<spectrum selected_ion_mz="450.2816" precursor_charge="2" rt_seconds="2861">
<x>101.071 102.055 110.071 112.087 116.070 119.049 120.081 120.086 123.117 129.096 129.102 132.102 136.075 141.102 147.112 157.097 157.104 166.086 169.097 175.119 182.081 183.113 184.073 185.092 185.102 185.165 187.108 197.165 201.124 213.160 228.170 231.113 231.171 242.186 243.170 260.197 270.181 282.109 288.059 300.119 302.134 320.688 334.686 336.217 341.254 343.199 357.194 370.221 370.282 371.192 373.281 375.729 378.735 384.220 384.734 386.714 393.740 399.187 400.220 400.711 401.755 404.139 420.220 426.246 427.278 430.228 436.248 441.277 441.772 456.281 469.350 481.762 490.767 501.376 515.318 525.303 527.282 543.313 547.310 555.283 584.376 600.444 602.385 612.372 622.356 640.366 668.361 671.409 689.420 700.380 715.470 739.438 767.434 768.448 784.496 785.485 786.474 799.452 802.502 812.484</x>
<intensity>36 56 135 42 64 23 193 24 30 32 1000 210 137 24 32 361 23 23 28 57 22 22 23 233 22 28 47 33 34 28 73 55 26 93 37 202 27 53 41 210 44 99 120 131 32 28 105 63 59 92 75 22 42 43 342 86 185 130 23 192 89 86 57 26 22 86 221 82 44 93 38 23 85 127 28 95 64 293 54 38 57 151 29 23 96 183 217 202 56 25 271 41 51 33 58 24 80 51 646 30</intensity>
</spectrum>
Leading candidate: PSDVKLKL, probability 0.99
Modifications: none; Chemical formula: C41H74N10O12; Precursor error: -0.1 ppm; Matched intensity: 45%; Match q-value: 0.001; Protein's organism: Homo sapiens; Precursor neutral mass: 898.549 Da
Ions assigned: [(132.102, "y1"), (260.197, "y2"), (373.281, "y3"), (501.376, "y4"), (600.444, "y5"), (715.470, "y6"), (802.502, "y7"), (401.755, "y7^2"), (185.092, "b2"), (300.119, "b3"), (399.187, "b4"), (527.282, "b5"), (640.366, "b6"), (320.688, "b6^2"), (384.734, "b7^2"), (242.186, "y2-18"), (243.170, "y2-17"), (784.496, "y7-18"), (282.109, "b3-18"), (622.356, "b6-18"), (375.729, "b7-18^2"), (157.097, "a2"), (371.192, "a4"), (612.372, "a6"), (441.277, "p-18^2"), (441.772, "p-17^2"), (302.134, "int(SDV)"), (341.254, "int(VKL)"), (343.199, "int(DVK)"), (370.282, "int(KLK)"), (430.228, "int(SDVK)"), (456.281, "int(DVKL)"), (469.350, "int(VKLK)")]

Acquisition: Origin (species): Homo sapiens. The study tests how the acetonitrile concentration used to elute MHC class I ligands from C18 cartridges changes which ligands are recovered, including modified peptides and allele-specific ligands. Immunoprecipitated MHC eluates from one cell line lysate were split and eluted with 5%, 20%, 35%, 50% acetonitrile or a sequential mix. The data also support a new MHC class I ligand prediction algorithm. Recorded for this sample: strain: LP-1; material: cell line MHC class I immunopeptides; extract: sequential acetonitrile elution (mix). Peptides analyzed as is, no protease digest. Instrument = Q Exactive; fragmentation = HCD.